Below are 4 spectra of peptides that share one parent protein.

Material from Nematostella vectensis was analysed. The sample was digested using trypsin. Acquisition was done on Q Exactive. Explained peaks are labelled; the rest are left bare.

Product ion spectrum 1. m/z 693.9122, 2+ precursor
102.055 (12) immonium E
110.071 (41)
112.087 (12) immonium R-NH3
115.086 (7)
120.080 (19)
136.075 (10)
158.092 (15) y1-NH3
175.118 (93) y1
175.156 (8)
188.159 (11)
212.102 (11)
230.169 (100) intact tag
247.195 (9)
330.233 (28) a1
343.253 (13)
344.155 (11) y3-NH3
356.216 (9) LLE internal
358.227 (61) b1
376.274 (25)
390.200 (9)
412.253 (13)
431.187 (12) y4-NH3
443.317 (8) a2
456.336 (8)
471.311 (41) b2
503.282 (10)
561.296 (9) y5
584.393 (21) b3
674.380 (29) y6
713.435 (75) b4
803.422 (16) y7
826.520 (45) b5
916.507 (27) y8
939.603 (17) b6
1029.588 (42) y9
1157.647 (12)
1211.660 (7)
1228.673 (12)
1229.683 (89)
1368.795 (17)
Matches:
* [TMT6plex]-QLLEIISGER (prob. 0.99)

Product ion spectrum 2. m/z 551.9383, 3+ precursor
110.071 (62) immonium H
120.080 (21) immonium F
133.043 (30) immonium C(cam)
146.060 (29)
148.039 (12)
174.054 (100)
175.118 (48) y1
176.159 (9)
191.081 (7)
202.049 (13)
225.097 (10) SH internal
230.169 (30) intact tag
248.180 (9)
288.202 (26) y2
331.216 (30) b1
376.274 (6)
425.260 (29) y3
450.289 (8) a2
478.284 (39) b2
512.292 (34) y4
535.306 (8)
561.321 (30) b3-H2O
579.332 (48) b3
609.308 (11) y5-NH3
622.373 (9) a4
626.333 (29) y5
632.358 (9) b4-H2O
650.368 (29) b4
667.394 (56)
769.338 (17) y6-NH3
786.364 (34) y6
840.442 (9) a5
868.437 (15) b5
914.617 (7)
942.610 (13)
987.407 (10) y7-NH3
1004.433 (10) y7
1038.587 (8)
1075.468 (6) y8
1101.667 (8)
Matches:
* [TMT6plex]-TFTAW[Dioxidation]C[Carbamidomethyl]NSHLR (prob. 0.90)

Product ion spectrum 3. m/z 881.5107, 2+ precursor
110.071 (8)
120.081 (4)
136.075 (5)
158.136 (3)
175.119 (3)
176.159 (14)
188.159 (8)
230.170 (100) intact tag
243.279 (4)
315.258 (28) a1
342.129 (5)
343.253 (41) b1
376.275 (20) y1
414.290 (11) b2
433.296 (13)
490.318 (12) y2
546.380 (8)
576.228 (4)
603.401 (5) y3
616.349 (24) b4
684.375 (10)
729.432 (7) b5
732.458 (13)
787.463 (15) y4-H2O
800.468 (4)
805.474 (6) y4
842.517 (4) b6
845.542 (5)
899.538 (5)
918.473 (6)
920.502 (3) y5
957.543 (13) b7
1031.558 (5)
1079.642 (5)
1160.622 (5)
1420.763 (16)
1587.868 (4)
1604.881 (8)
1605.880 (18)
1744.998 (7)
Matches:
* [TMT6plex]-LASDLLDW[Oxidation]INK[TMT6plex] (prob. 0.90)

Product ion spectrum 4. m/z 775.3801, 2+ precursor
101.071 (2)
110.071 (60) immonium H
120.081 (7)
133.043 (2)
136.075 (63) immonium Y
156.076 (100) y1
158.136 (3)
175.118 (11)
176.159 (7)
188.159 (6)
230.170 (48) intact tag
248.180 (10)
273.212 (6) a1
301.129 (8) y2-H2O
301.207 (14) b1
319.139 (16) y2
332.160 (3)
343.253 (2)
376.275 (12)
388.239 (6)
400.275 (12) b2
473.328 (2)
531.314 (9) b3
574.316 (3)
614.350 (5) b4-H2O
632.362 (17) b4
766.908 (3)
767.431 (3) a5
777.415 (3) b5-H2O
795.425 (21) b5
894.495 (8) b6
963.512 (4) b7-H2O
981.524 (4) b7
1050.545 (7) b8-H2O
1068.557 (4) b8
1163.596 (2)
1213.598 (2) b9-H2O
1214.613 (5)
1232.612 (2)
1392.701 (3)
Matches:
* [TMT6plex]-AVMTYVSSYYH (prob. 0.99)

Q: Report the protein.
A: Alpha actinin (NEMVEDRAFT_v1g206855, A7S4X0).

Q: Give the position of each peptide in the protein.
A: TFTAWCNSHLR (32-42), QLLEIISGER (63-72), AVMTYVSSYYH (233-243), LASDLLDWINK (278-288).

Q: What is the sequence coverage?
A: The protein has 896 residues and they cover 43 of them (5%).